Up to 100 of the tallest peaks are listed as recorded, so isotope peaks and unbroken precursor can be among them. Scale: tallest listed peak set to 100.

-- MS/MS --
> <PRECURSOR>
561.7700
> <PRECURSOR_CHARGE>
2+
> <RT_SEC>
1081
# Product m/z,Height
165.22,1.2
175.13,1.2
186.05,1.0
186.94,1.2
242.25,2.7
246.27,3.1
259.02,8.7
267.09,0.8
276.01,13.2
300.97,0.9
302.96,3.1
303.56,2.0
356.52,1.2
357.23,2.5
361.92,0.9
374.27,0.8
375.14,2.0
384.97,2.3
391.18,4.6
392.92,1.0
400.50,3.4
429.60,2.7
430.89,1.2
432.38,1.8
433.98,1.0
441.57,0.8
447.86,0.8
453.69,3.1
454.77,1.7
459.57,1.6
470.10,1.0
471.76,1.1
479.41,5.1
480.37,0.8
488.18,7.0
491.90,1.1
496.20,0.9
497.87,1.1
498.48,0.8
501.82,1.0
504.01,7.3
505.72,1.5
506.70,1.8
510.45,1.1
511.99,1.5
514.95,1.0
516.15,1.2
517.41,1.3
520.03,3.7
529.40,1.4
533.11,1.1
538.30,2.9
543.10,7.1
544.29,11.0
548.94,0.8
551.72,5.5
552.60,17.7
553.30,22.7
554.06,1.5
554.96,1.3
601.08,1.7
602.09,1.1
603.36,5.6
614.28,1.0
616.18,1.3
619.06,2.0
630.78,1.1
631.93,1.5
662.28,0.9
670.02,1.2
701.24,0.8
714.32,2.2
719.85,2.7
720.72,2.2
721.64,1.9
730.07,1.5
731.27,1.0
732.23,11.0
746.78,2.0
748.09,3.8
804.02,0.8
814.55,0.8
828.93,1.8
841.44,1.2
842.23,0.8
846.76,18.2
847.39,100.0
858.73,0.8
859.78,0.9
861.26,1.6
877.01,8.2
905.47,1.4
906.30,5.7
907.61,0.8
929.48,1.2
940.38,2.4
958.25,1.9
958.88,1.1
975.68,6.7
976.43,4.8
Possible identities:
1. FQDEVEEVK (99%)
Chemical formula: C49H75N11O19
Calculated monoisotopic mass: 1121.5241 Da
Precursor mass error: +1.2 ppm
Backbone bonds with an ion: 7 of 8
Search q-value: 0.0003
Order taken from the database: V8-K9
Interpreted peaks:
y2+: 246.27
b2-NH3+: 259.02
b2+: 276.01
y3-H2O+: 357.23
y3+: 375.14
b3+: 391.18
y8++: 488.18
b4+: 520.03
parent-H2O++: 552.60
y5+: 603.36
b5+: 619.06
y6-H2O+: 714.32
y6+: 732.23
b6+: 748.09
y7+: 847.39
b7+: 877.01

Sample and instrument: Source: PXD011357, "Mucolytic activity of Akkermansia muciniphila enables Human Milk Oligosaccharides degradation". The sample was obtained from Akkermansia muciniphila ATCC BAA-835. Conditions of this sample: strain: Muc T (ATCC BAA-835); material: cells; genotype: wild type; medium: basal medium with 0.5% purified mucin; time: 15 h. Cleaved with trypsin. Fragment spectra were generated by CID and measured on LTQ Orbitrap. Fragment tolerance: 0.5 m/z.